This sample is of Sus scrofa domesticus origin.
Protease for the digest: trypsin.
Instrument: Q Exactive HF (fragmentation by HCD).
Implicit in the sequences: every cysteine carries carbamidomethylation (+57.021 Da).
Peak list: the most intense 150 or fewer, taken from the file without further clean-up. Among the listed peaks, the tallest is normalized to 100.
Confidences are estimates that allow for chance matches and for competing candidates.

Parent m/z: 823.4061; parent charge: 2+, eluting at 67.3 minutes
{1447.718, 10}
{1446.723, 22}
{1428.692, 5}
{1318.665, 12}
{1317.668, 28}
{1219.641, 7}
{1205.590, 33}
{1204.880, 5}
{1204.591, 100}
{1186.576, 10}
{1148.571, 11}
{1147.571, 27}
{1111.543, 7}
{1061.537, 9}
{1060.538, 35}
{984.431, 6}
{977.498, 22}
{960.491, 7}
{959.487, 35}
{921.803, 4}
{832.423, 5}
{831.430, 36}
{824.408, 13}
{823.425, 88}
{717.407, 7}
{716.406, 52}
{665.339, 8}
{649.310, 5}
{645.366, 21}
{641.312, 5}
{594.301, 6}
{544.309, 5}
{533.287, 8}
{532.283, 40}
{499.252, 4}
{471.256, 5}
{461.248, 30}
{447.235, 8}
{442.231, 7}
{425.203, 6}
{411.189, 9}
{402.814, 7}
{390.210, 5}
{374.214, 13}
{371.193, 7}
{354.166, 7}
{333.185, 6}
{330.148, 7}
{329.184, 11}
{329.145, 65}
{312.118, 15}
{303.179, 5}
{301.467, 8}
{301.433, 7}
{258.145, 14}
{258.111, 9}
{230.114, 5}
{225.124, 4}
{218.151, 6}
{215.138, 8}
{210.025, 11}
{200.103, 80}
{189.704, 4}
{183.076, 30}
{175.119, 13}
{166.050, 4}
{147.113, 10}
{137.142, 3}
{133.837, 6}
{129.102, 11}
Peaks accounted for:
175.12 → y1
183.08 → b2-NH3
200.10 → b2
230.11 → internal TQ
258.11 → internal QE
258.15 → internal LGS
303.18 → y2
312.12 → b3-NH3
329.15 → b3
330.15 → b3 isotope
371.19 → internal QEL
374.21 → y3
425.20 → b4-NH3
442.23 → b4
461.25 → y4
471.26 → a5
499.25 → b5
532.28 → y5
533.29 → y5 isotope
645.37 → y6
716.41 → y7
717.41 → y7 isotope
831.43 → y8
959.49 → y9
960.49 → y9 isotope
984.43 → b10-NH3
1060.54 → y10
1061.54 → y10 isotope
1147.57 → y11
1148.57 → y11 isotope
1186.58 → y12-H2O
1204.59 → y12
1205.59 → y12 isotope
1317.67 → y13
1318.67 → y13 isotope
1428.69 → y14-H2O
1446.72 → y14
1447.72 → y14 isotope
ID: AQELGSTQDALASAQR, very high, 99%
Calculated mass: 1644.8067 Da; Error: -5.5 ppm; Share of listed intensity explained: 72%; Bond coverage: 14 of 15; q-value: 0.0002; Neutral mass: 1644.798 Da